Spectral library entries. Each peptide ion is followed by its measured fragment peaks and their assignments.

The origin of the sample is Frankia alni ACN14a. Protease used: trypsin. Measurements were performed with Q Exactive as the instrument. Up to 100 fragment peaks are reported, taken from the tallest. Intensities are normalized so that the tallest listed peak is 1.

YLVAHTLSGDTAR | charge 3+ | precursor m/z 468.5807
* 110.072   0.236 <imm. H>
* 119.049   0.033
* 120.081   0.032
* 129.102   0.040
* 136.076   1.000 <imm. Y>
* 143.118   0.031 <internal-VA-CO>
* 147.044   0.032
* 158.092   0.016 <y1-NH3>
* 171.113   0.019 <internal-VA>
* 175.119   0.089 <y1>
* 181.108   0.025 <internal-AH-CO>
* 185.165   0.049 <internal-LV-CO>
* 187.145   0.022
* 192.077   0.021
* 195.087   0.015
* 201.124   0.017 <internal-LS>
* 209.104   0.119 <internal-AH>
* 213.160   0.034 <internal-LV>
* 217.138   0.023
* 219.149   0.016
* 239.114   0.071 <internal-HT>
* 246.156   0.015 <y2>
* 249.160   0.425 <a2>
* 277.155   0.086 <b2>
* 290.162   0.023
* 292.142   0.014 <internal-AHT-H2O>
* 308.172   0.112 <internal-VAH>
* 310.151   0.030 <internal-AHT>
* 347.204   0.136 <y3>
* 391.210   0.017
* 393.261   0.018
* 409.220   0.044 <internal-VAHT>
* 462.231   0.025 <y4>
* 470.236   0.266 <y9-H2O++>
* 479.241   0.185 <y9++>
* 497.247   0.017
* 504.291   0.019
* 505.754   0.109 <y10-H2O++>
* 514.760   0.062 <y10++>
* 519.252   0.081 <y5>
* 522.302   0.031
* 553.788   0.015
* 555.291   0.070 <y11-H2O++>
* 556.309   0.016
* 564.293   0.064 <y11++>
* 581.316   0.016
* 606.284   0.232 <y6>
* 611.831   0.032 <y12-H2O++>
* 620.837   0.038 <y12++>
* 689.360   0.022
* 719.368   0.192 <y7>
* 776.392   0.016
* 802.408   0.035 <y8-H2O>
* 820.417   0.264 <y8>
* 830.406   0.024
* 957.480   0.042 <y9>
* 1028.512   0.032 <y10>
ID confidence: near certain, 99%

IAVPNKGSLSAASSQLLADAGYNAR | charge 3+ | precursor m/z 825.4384
* 175.072   0.045 <internal-SS>
* 175.119   0.191 <y1>
* 185.129   0.566 <b2>
* 199.181   0.073 <internal-LL-CO>
* 201.123   0.038 <internal-SL>
* 212.103   0.070 <internal-PN>
* 216.098   0.097 <internal-SQ>
* 227.176   0.063 <internal-LL>
* 230.114   0.035 <internal-SAA>
* 239.175   0.133
* 242.149   0.039 <internal-QL>
* 246.156   0.091 <y2>
* 258.108   0.046 <internal-ADA>
* 284.197   0.239 <b3>
* 303.129   0.055 <internal-SSQ>
* 329.182   0.045 <internal-SQL>
* 340.198   0.089 <internal-PNK>
* 345.140   0.035
* 345.222   0.036
* 360.199   0.101 <y3>
* 416.227   0.037
* 510.795   0.049 <b11-H2O++>
* 519.799   0.045 <b11++>
* 523.262   0.131 <y4>
* 555.321   0.094 <b12++>
* 556.282   0.049
* 559.361   0.075
* 564.787   0.093
* 580.284   0.419 <y5>
* 589.832   0.059 <b13-H2O++>
* 597.339   0.076 <internal-PNKGSL>
* 598.837   0.059 <b13++>
* 612.308   0.032
* 621.329   0.058
* 624.352   0.043
* 630.394   0.165
* 633.357   0.037
* 645.314   0.032
* 650.861   0.034
* 651.321   0.691 <y6>
* 684.371   0.076
* 697.374   0.051 <b15-H2O++>
* 706.382   0.064 <b15++>
* 718.345   0.031
* 737.400   0.052
* 743.479   0.226
* 755.404   0.150
* 762.923   0.102 <b16++>
* 763.435   0.085
* 765.357   0.068
* 766.349   0.686 <y7>
* 781.364   0.115
* 789.374   0.031
* 807.381   0.292
* 808.367   0.323
* 809.356   0.078
* 818.328   0.031
* 819.395   0.046
* 820.360   0.046 <y8-NH3>
* 827.446   0.098
* 837.386   1.000 <y8>
* 842.553   0.079
* 880.539   0.042
* 895.458   0.069
* 913.468   0.132
* 925.520   0.043
* 950.470   0.952 <y9>
* 957.576   0.126
* 964.484   0.048
* 967.558   0.044 <b10>
* 982.496   0.054
* 990.509   0.042 <y20++>
* 1000.512   0.055
* 1011.539   0.044
* 1017.537   0.045
* 1022.510   0.055
* 1028.614   0.138
* 1038.593   0.067 <b11>
* 1063.555   0.367 <y10>
* 1094.515   0.090
* 1096.063   0.042 <y22++>
* 1096.539   0.082
* 1101.553   0.049
* 1109.634   0.092 <b12>
* 1110.578   0.105
* 1111.553   0.054
* 1128.567   0.167
* 1146.593   0.099
* 1163.591   0.038
* 1174.595   0.039 <y11-NH3>
* 1186.695   0.033
* 1191.615   0.098 <y11>
* 1196.663   0.055 <b13>
* 1216.676   0.031
* 1241.653   0.086
* 1265.688   0.033 <b14-H2O>
* 1278.641   0.065 <y12>
* 1354.739   0.035
* 1365.676   0.072 <y13>
* 1411.743   0.034 <b15>
ID confidence: near certain, 99%

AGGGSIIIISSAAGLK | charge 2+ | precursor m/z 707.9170
* 101.071   0.048 <a2>
* 102.055   0.048
* 110.072   0.265
* 115.087   0.041 <internal-AA-CO>
* 120.081   0.079
* 129.066   0.087 <b2>
* 129.103   0.130 <y1-H2O>
* 136.076   0.099
* 141.066   0.046
* 143.082   0.051 <internal-AA>
* 145.061   0.091 <internal-GS>
* 147.113   0.092 <y1>
* 166.062   0.115
* 171.076   0.051
* 171.112   0.049 <internal-GL>
* 173.129   0.098 <internal-SI-CO>
* 175.119   0.185
* 183.112   0.047 <internal-SI-H2O>
* 186.087   0.053 <b3>
* 197.128   0.057
* 198.088   0.060
* 199.180   0.086 <internal-II-CO>
* 201.088   0.078
* 201.124   0.122 <internal-SI>
* 209.139   0.043
* 215.114   0.049 <a4>
* 216.098   0.065
* 223.155   0.067
* 227.176   0.095 <internal-II>
* 234.124   0.057
* 237.124   0.048
* 238.082   0.043
* 240.134   0.084
* 241.094   0.072
* 243.109   0.147 <b4>
* 251.150   0.182
* 254.150   0.102
* 259.104   0.055 <internal-GGGS>
* 267.109   0.083
* 272.172   0.075
* 284.135   0.118
* 285.119   0.050
* 295.104   0.138
* 296.196   0.048 <internal-SII-H2O>
* 297.156   0.056
* 311.172   0.129
* 312.131   0.332 <b5-H2O>
* 314.206   0.044 <internal-SII>
* 317.219   0.193 <y3>
* 330.141   0.228 <b5>
* 350.218   0.053
* 354.177   0.100
* 368.193   0.108
* 372.187   0.052
* 378.709   0.135
* 380.194   0.160
* 388.256   0.167 <y4>
* 397.220   0.298
* 398.206   0.138
* 407.205   0.050
* 408.188   0.084
* 415.230   0.260 <a6>
* 425.215   0.508 <b6-H2O>
* 430.233   0.058
* 443.226   0.193 <b6>
* 459.289   0.083 <y5>
* 469.240   0.061
* 487.250   0.077
* 493.277   0.070
* 510.303   0.060
* 511.293   0.064
* 528.318   0.114 <y6-H2O>
* 538.300   0.197 <b7-H2O>
* 546.325   0.194 <y6>
* 546.759   0.053
* 556.310   0.141 <b7>
* 582.321   0.046
* 600.335   0.095
* 606.295   0.125
* 633.358   0.543 <y7>
* 651.380   0.049 <b8-H2O>
* 662.844   0.084
* 669.391   0.062 <b8>
* 673.350   0.089
* 673.849   0.099
* 689.358   0.048
* 713.417   0.048
* 731.368   0.083
* 746.442   0.664 <y8>
* 788.423   0.049
* 859.527   1.000 <y9>
* 861.441   0.079
* 865.443   0.074
* 936.477   0.076
* 972.610   0.965 <y10>
* 975.534   0.051
* 1007.512   0.060
* 1085.698   0.147 <y11>
* 1172.724   0.055 <y12>
* 1177.608   0.049
ID confidence: near certain, 99%

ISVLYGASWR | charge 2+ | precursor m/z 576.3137
* 84.045   0.020
* 84.081   0.017
* 86.097   0.802 <imm. L/I>
* 101.071   0.063 <internal-GA-CO>
* 110.072   0.067
* 112.087   0.014 <imm. R-NH3>
* 120.081   0.085
* 127.087   0.034
* 129.066   0.019 <internal-GA>
* 129.102   0.086
* 130.065   0.090
* 130.086   0.034
* 136.076   0.137 <imm. Y>
* 143.118   0.020
* 147.113   0.055
* 155.082   0.222
* 158.093   0.014 <y1-NH3>
* 159.092   0.040 <imm. W>
* 159.113   0.033 <internal-SV-CO>
* 169.060   0.031
* 169.097   0.019 <internal-SV-H2O>
* 171.113   0.031
* 172.108   0.046
* 173.129   0.203 <a2>
* 175.119   0.200 <y1>
* 183.113   0.136 <b2-H2O>
* 185.165   0.200 <internal-VL-CO>
* 186.088   0.036
* 187.108   0.104 <internal-SV>
* 199.180   0.014
* 201.124   0.312 <b2>
* 211.143   0.014
* 213.160   0.092 <internal-VL>
* 217.133   0.017
* 218.149   0.050
* 221.091   0.013 <internal-YG>
* 237.123   0.019
* 237.160   0.050
* 240.171   0.015
* 249.159   0.066 <internal-LY-CO>
* 255.170   0.033
* 257.125   0.020
* 268.166   0.159
* 272.123   0.017
* 274.118   0.033 <internal-SW>
* 277.155   0.066 <internal-LY>
* 282.181   0.577 <b3-H2O>
* 292.129   0.029 <internal-YGA>
* 300.157   0.014
* 300.192   0.298 <b3>
* 344.172   0.041 <y2-NH3>
* 346.177   0.018
* 351.198   0.018
* 353.257   0.018
* 355.070   0.018
* 361.199   0.043 <y2>
* 370.183   0.019 <y6++>
* 381.249   0.013
* 385.279   0.050 <a4>
* 413.276   0.017 <b4>
* 418.234   0.019
* 431.204   0.038 <y3-NH3>
* 445.243   0.018
* 448.230   0.080 <y3>
* 451.195   0.018
* 463.248   0.018
* 502.251   0.048
* 511.784   0.144
* 518.283   0.018
* 519.270   0.085 <y4>
* 527.294   0.070
* 527.788   0.016
* 557.277   0.020
* 559.263   0.036 <y5-NH3>
* 640.314   0.051
* 641.317   0.084
* 642.312   0.110
* 673.356   0.018
* 674.333   0.041
* 684.404   0.014
* 698.420   0.017
* 701.392   0.044
* 722.331   0.017 <y6-NH3>
* 738.331   0.016
* 739.353   1.000 <y6>
* 753.397   0.014
* 754.400   0.051
* 755.397   0.121
* 835.404   0.014 <y7-NH3>
* 851.413   0.015
* 852.437   0.608 <y7>
* 867.484   0.015
* 868.480   0.047
* 924.503   0.042
* 925.501   0.124
* 951.505   0.242 <y8>
* 956.518   0.014
* 1020.517   0.036
* 1022.558   0.033
* 1038.534   0.270 <y9>
ID confidence: near certain, 99%